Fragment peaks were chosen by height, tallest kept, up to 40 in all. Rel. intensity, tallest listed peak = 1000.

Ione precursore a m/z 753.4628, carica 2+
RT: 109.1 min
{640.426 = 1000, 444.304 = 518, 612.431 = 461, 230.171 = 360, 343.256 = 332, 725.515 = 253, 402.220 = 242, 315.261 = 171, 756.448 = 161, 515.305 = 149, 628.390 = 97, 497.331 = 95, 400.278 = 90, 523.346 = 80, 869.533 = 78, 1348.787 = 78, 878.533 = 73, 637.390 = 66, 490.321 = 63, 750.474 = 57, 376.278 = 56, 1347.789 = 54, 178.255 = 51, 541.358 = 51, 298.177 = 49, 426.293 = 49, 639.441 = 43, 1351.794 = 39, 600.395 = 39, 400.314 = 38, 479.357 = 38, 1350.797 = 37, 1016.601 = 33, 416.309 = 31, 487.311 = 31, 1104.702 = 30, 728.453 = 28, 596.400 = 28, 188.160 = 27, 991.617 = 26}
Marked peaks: {"y1+ +K[TMT6plex]": 376.278, "y2+ +N": 490.321, "y3+ +F": 637.390, "y4+ +L": 750.474, "y5+ +Q": 878.533, "y6+ +I": 991.617, "y7+ +L": 1104.702, "b2+ +[TMT6plex]-GD": 402.220, "b3+ +L": 515.305, "b4+ +I": 628.390, "b5+ +Q": 756.448, "b6+ +L": 869.533, "b7+ +F": 1016.601, "a3+": 487.311, "a4+": 600.395, "a5+": 728.453, "cleaved tag": 230.171}
Peptide call: [TMT6plex]-GDLIQLFNK[TMT6plex] 0.99
Molecular formula: C64[13C]8H118N14[15N]2O18; Precursor mass error: +6.1 ppm; Share of listed intensity explained: 31%; Cleavages seen: 7 of 8; From protein: DNA mismatch repair protein MutS (mutS, B8FWE9); Residues: 322-330; Taxon: Desulfitobacterium hafniense; Neutral mass: 1504.911 Da

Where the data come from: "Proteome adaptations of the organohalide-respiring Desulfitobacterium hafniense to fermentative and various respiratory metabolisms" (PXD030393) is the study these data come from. Species: Desulfitobacterium hafniense DCB-2. The sample: strain: DCB-2; material: cells; extract: OFF-Gel peptide fraction; fraction: 05. Proteins were subjected to digestion with trypsin. Measured on Orbitrap Fusion Lumos (HCD).